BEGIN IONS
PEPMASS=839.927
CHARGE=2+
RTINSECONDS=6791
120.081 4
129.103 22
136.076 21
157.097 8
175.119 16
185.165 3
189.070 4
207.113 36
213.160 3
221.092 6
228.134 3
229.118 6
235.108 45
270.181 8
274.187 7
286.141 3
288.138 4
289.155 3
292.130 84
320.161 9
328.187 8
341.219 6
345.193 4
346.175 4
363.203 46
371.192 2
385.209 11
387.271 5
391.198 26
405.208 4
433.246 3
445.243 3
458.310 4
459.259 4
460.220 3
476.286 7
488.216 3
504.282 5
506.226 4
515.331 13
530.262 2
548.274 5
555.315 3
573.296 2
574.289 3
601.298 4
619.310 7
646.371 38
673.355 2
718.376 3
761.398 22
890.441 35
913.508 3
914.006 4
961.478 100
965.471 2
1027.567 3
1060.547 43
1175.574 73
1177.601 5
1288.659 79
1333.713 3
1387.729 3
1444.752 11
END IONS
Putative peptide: AYGVLDVAEDMGAIVR
Match confidence: confident, 99%
Mods: none
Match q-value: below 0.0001
Protein's organism: Paracoccus denitrificans
Ions assigned: 129.103 internal GV-CO, 136.076 imm(Y), 157.097 internal GV, 175.119 y1, 185.165 internal VL-CO, 189.070 internal MG, 207.113 a2, 213.160 internal VL, 221.092 internal YG, 229.118 internal LD, 235.108 b2, 270.181 internal GVL, 274.187 y2, 286.141 internal DVA, 292.130 b3, 320.161 internal YGV, 328.187 internal VLD, 341.219 internal GAIV, 363.203 a4, 385.209 internal GVLD, 387.271 y3, 391.198 b4, 433.246 internal YGVL, 458.310 y4, 476.286 a5, 504.282 b5, 515.331 y5, 601.298 b6-H2O, 619.310 b6, 646.371 y6, 718.376 b7, 761.398 y7, 890.441 y8, 961.478 y9, 1060.547 y10, 1175.574 y11, 1288.659 y12, 1387.729 y13, 1444.752 y14

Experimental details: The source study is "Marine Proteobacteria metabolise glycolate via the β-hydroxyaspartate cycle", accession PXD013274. This sample is of Paracoccus denitrificans PD1222 origin. Proteins were proteolysed with trypsin. The mass spectrometer was Q Exactive.